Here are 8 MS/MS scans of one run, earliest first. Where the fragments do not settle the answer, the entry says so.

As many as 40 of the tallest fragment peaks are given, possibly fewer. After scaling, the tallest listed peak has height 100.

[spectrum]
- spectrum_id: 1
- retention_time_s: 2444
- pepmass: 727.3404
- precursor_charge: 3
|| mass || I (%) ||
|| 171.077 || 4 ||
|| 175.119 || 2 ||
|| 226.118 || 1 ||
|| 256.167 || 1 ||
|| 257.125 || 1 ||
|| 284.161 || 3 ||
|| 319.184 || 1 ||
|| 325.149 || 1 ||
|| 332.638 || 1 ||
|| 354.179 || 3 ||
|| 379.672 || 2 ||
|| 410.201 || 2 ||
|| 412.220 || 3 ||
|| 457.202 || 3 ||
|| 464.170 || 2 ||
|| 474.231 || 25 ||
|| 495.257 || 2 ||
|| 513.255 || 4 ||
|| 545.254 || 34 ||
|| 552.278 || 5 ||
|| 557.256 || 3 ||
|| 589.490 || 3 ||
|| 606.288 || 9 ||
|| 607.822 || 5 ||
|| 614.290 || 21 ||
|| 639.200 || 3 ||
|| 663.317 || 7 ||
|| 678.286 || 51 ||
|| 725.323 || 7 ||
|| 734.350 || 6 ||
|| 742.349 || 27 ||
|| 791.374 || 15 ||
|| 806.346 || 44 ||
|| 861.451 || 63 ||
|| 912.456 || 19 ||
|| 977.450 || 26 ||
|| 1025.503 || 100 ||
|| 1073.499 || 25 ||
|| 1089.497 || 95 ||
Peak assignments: internal-P[+15.9949]G (171.077), y1 (175.119), internal-AGP (226.118), b4 (257.125), internal-P[+15.9949]GL (284.161), internal-GPP[+15.9949]G (325.149), b5 (354.179), internal-PP[+15.9949]GAA (410.201), internal-P[+15.9949]GLQ (412.220), y4-NH3 (457.202), y4 (474.231), y10-CH4SO^2 (513.255), y10^2 (545.254), y6-CH4SO (614.290), y6 (678.286), b9 (734.350), y7-CH4SO (742.349), b10 (791.374), y7 (806.346), y9-CH4SO (912.456), y10-CH4SO (1025.503), b14-H2O (1073.499), y10 (1089.497)
Best candidate: GAAGPP[+15.9949]GPP[+15.9949]GAAGTP[+15.9949]GLQGM[+15.9949]P[+15.9949]GER (confidence 35%)

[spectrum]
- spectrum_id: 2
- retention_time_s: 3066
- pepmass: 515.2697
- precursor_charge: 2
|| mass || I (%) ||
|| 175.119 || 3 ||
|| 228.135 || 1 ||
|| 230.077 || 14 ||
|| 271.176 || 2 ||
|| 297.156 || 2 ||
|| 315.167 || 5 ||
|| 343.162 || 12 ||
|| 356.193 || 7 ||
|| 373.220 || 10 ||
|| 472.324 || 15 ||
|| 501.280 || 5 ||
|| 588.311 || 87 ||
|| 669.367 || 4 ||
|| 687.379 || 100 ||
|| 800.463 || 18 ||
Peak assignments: y1 (175.119), b2 (230.077), a3 (315.167), b3 (343.162), y3-NH3 (356.193), y3 (373.220), y4 (501.280), y5 (588.311), y6-H2O (669.367), y6 (687.379), y7 (800.463)
Best candidate: [+43.0058]-DALVSQPTR (confidence 85%)
Mods: carbamylation on the N-terminus | Theoretical neutral mass: 1028.5251 Da | Error: -0.2 ppm | Species: Homo sapiens

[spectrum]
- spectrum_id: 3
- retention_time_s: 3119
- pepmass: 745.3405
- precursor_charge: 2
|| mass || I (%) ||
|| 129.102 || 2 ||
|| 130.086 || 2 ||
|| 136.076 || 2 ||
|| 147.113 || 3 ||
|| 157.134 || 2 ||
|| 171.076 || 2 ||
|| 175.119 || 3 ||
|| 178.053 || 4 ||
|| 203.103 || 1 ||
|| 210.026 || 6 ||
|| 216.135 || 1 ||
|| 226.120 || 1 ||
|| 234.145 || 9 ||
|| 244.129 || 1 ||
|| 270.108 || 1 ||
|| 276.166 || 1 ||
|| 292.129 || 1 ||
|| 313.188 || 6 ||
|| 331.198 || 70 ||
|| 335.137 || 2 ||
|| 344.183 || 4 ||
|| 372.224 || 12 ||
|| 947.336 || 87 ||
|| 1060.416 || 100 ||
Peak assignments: y1-H2O (129.102), y1-NH3 (130.086), imm(Y) (136.076), y1 (147.113), y2-H2O (216.135), y2 (234.145), y3-H2O (313.188), y3 (331.198), b2 (335.137), b7 (947.336), b8 (1060.416)
Best candidate: [+43.0058]-YQC[+57.0215]HEEGLVPSK (confidence 90%)
Mods: carbamylation on the N-terminus and carbamidomethylation on C3 | Theoretical neutral mass: 1488.6667 Da | Error: -0.2 ppm | Species: Homo sapiens

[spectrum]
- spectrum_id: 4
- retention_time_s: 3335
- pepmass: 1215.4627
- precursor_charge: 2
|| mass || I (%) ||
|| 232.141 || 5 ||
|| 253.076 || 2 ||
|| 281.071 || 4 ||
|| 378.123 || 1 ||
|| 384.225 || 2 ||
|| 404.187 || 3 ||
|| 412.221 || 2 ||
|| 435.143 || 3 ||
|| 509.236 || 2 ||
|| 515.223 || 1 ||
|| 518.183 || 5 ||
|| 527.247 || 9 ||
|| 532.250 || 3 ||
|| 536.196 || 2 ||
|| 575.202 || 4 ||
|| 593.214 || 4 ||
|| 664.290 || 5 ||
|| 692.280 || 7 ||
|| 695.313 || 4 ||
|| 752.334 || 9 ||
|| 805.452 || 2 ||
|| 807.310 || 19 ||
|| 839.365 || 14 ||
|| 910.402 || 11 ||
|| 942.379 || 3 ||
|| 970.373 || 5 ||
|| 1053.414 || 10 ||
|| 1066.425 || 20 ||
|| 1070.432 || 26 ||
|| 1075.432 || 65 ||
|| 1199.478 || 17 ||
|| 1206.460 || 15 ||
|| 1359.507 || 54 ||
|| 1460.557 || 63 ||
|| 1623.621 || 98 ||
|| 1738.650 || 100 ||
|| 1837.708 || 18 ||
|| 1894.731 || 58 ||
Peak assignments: y2 (232.141), a2 (253.076), b2 (281.071), b3 (378.123), y4 (404.187), internal-PGTGV (412.221), b4 (435.143), y5-NH3 (515.223), b5-H2O (518.183), internal-PGTGVD (527.247), y5 (532.250), b5 (536.196), b6-H2O (575.202), b6 (593.214), a7 (664.290), b7 (692.280), y6 (695.313), y7 (752.334), b8 (807.310), y8 (839.365), y9 (910.402), a9 (942.379), b9 (970.373), b10-H2O (1053.414), y20-H2O^2 (1066.425), y10 (1070.432), y20^2 (1075.432), y11 (1199.478), precursor-H2O^2 (1206.460), y12 (1359.507), y13 (1460.557), y14 (1623.621), y15 (1738.650), y16 (1837.708), y17 (1894.731)
Best candidate: C[+39.9949]HPGTGVDYTC[+57.0215]EC[+57.0215]ASGYQGDGR (confidence 75%)

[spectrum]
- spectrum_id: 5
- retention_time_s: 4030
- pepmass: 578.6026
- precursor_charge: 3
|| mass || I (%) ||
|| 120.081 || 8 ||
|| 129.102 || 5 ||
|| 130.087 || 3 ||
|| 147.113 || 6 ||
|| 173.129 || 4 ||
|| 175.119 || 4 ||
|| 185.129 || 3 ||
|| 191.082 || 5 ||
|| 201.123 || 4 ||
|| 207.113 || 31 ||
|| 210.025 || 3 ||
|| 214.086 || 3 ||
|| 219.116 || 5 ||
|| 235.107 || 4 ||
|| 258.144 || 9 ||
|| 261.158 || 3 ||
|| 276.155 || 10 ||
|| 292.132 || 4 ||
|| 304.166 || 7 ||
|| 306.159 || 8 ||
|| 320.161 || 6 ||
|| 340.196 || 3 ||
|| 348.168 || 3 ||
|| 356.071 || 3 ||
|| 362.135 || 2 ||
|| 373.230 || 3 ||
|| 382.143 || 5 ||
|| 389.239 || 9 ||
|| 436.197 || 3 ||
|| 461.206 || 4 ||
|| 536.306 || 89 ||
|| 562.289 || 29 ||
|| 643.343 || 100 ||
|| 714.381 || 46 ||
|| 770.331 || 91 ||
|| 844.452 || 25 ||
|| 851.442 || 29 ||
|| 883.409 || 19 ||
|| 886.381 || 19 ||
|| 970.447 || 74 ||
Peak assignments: imm(F) (120.081), y1-H2O (129.102), y1-NH3 (130.087), y1 (147.113), a2 (207.113), b2 (235.107), y2-H2O (258.144), y2 (276.155), b3 (382.143), y6 (643.343), y7 (714.381), y8 (851.442)
Best candidate: SFM[+15.9949]VN[+0.9840]WTHAPGNVEK (confidence 90%)
Mods: oxidation on M3 and deamidation on N5 | Theoretical neutral mass: 1732.7879 Da | Error: -1.1 ppm | Species: Homo sapiens

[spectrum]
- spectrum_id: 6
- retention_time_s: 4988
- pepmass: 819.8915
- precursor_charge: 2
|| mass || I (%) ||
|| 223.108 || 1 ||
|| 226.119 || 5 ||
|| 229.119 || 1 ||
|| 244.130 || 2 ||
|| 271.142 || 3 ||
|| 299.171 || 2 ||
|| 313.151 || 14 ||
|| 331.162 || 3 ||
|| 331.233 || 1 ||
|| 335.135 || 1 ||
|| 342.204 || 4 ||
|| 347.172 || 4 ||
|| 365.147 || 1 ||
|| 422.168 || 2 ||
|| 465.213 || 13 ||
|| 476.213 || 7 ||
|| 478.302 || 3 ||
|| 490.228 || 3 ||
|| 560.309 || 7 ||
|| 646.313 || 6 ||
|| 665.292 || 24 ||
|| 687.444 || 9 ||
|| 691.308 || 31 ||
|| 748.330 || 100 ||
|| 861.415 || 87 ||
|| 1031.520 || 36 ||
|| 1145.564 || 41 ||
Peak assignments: b2-H2O (226.119), b2 (244.130), b3-H2O (313.151), b3 (331.162), internal-YNG (335.135), internal-SYN (365.147), internal-SYNG (422.168), y4 (465.213), b4-H2O (476.213), b6 (665.292), y6 (691.308), y7 (748.330), y8 (861.415), y10 (1031.520), y11 (1145.564)
Best candidate: [+43.0058]-TVSYNGILGPEC[+57.0215]GTK (confidence 90%)
Mods: carbamylation on the N-terminus and carbamidomethylation on C12 | Theoretical neutral mass: 1637.7719 Da | Error: -2.1 ppm | Species: Homo sapiens

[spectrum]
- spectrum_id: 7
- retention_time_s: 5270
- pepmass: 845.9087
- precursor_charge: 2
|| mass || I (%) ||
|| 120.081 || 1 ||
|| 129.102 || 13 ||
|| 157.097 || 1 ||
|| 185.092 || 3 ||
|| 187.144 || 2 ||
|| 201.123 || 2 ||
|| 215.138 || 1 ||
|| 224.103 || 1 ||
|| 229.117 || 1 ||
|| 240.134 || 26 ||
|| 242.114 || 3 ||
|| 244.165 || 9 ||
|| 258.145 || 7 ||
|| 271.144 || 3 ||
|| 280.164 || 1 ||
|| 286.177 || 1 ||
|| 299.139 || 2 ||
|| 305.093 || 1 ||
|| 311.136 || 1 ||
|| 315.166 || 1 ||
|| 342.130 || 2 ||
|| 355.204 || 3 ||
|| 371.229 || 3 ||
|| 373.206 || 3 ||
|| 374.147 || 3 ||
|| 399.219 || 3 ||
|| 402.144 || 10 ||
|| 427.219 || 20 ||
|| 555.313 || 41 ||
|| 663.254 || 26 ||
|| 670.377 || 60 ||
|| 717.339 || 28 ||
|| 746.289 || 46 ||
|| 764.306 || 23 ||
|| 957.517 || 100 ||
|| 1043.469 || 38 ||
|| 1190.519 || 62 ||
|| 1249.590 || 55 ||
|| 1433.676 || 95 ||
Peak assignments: imm(F) (120.081), internal-PS-CO (157.097), internal-PS (185.092), internal-SI (201.123), internal-PSG-H2O (224.103), b2-H2O (240.134), internal-PSG (242.114), y2 (244.165), b2 (258.145), internal-SGC[+57.0215] (305.093), internal-IEK (371.229), y3 (373.206), internal-PSGC[+57.0215] (402.144), internal-PSIE (427.219), y5-H2O (555.313), internal-PSGC[+57.0215]FN (663.254), y6 (670.377), y13^2 (717.339), y11 (1249.590), y13 (1433.676)
Best candidate: [+43.0058]-TLPSGC[+57.0215]FNTPSIEKP (confidence 35%)

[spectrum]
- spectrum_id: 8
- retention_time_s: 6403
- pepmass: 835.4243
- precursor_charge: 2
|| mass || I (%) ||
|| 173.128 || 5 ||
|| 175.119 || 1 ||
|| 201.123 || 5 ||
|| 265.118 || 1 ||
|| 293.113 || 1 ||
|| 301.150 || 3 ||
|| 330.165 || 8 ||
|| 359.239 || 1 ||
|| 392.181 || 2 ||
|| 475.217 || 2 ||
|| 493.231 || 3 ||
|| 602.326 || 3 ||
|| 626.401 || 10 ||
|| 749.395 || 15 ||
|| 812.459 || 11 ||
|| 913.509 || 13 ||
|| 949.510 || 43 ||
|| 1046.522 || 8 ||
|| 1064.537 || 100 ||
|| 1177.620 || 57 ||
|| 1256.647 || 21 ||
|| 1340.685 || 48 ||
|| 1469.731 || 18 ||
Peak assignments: a2 (173.128), y1 (175.119), b2 (201.123), internal-EY-CO (265.118), internal-EY (293.113), b3 (330.165), y3 (359.239), internal-YLD (392.181), b4-H2O (475.217), b4 (493.231), y5 (602.326), y6 (749.395), y8 (949.510), y9-H2O (1046.522), y9 (1064.537), y10 (1177.620), y11 (1340.685), y12 (1469.731)
Best candidate: SLEYLDLSFN[+0.9840]QIAR (confidence 50%) / SLEYLDLSFNQ[+0.9840]IAR (confidence 45%)
The fragments leave the site open.
Species: Homo sapiens

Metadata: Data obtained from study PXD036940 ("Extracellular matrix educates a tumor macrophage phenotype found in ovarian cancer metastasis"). The sample comes from Homo sapiens. Sample conditions: clinical group: ovarian cancer metastasis; extract: ECM enrichment, urea solubilization, trypsin digest. Protein cleavage by trypsin. Acquisition was done on Q Exactive.